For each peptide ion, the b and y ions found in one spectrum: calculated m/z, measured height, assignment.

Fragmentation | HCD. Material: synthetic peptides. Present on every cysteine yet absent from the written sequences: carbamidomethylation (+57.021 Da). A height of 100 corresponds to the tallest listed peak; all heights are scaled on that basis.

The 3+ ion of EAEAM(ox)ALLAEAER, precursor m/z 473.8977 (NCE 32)
175.119 77 y1
201.087 42 b2
375.199 52 y3
401.167 17 b4
504.241 52 y4
510.263 20 y9++
548.202 16 b5
575.278 100 y5
619.239 16 b6
688.362 83 y6
732.323 10 b7
801.446 16 y7
845.407 1 b8

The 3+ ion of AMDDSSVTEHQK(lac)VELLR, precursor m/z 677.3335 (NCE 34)
175.119 100 y1
203.085 24 b2
288.203 15 y2
401.287 13 y3
530.330 14 y4
547.819 29 y8++
629.398 11 y5
662.865 23 y10++
712.399 15 y11++
755.915 28 y12++
799.431 36 y13++
829.514 25 y6
856.944 22 y14++
914.458 62 y15++
957.573 38 y7
1094.632 21 y8
1223.674 22 y9
1324.722 35 y10

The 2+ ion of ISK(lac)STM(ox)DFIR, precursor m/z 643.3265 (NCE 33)
175.119 21 y1
201.123 100 b2
288.203 5 y2
401.239 10 b3
435.271 10 y3
543.268 7 y8++
550.298 5 y4
586.784 4 y9++
697.334 4 y5
798.381 19 y6
885.413 68 y7
1085.530 34 y8
1172.562 18 y9

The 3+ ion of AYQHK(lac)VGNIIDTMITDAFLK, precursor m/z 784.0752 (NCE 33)
147.113 70 y1
204.136 35 y3++
260.197 30 y2
407.265 40 y3
485.741 25 b8++
542.283 44 b9++
694.377 63 y6
700.341 30 b5
807.461 68 y7
970.474 100 b8
1039.549 59 y9
1083.558 69 b9
1154.576 84 y10

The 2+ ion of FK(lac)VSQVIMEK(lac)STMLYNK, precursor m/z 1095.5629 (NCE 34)
147.113 11 y1
261.156 18 y2
348.192 100 b2
424.219 26 y3
447.260 28 b3
537.303 19 y4
662.351 7 b5
668.344 15 y5
761.419 8 b6
769.391 7 y6
856.423 11 y7
1056.539 11 y8
1185.582 8 y9
1316.622 23 y10
1429.707 25 y11
1528.775 7 y12
1743.866 8 y14